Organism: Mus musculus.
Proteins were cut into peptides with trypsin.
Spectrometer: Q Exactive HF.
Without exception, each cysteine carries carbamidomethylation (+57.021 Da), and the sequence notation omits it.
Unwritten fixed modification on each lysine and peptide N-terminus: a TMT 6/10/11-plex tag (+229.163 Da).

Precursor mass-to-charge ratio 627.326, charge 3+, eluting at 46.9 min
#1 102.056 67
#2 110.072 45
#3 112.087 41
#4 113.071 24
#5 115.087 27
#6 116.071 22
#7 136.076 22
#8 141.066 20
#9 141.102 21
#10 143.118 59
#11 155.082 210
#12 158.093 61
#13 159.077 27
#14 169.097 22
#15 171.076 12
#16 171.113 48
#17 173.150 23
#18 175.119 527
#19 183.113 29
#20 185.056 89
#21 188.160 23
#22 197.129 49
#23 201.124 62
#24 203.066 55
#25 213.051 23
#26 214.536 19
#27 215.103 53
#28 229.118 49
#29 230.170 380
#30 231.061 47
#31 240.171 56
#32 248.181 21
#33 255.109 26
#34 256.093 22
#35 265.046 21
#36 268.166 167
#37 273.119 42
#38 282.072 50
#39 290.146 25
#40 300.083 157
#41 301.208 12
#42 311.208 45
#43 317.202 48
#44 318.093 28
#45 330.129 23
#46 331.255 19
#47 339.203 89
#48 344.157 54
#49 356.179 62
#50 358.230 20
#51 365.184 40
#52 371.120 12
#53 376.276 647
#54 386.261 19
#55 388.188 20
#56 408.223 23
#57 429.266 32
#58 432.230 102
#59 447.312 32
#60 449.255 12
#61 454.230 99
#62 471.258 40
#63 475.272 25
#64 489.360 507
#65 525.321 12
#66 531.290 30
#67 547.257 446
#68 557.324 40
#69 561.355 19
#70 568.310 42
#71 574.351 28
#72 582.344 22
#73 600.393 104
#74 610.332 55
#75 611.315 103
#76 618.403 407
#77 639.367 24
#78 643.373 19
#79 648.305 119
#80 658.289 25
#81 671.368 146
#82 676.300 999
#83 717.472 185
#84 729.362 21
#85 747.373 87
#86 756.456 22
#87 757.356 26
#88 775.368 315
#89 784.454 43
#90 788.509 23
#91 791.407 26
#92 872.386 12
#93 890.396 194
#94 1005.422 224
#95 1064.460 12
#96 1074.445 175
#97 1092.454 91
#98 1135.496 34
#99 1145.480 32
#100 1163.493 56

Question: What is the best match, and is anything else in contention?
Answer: SDDEVDDSAVELK
Chance of being right: 0.99

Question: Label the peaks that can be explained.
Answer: 376.276 [y1], 489.360 [y2], 618.403 [y3], 717.472 [y4], 788.509 [y5], 317.202 [b1], 432.230 [b2], 547.257 [b3], 676.300 [b4], 775.368 [b5], 890.396 [b6], 1005.422 [b7], 1092.454 [b8], 1163.493 [b9], 600.393 [y3-H2O], 429.266 [y6-H2O²⁺], 658.289 [b4-H2O], 757.356 [b5-H2O], 872.386 [b6-H2O], 1074.445 [b8-H2O], 1145.480 [b9-H2O], 648.305 [a4], 747.373 [a5], 1064.460 [a8], 1135.496 [a9], 141.066 [SA-H2O internal], 143.118 [AV-CO internal], 159.077 [SA internal], 171.113 [AV internal], 185.056 [DS-H2O internal], 201.124 [EV-CO internal], 203.066 [DS internal], 215.103 [VD internal], 229.118 [EV internal], 231.061 [DD internal], 300.083 [DDS-H2O internal], 318.093 [DDS internal], 330.129 [VDD internal], 102.056 [immonium E], 230.170 [cleaved tag]

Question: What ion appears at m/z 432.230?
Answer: Peak m/z 432.230 -> b2: the first 2 residues (SD), charge 1+.

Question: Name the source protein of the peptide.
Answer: Collagen alpha-3(VI) chain (Col6a3, E9PWQ3), residues 1345 to 1357.

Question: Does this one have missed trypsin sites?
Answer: There are none.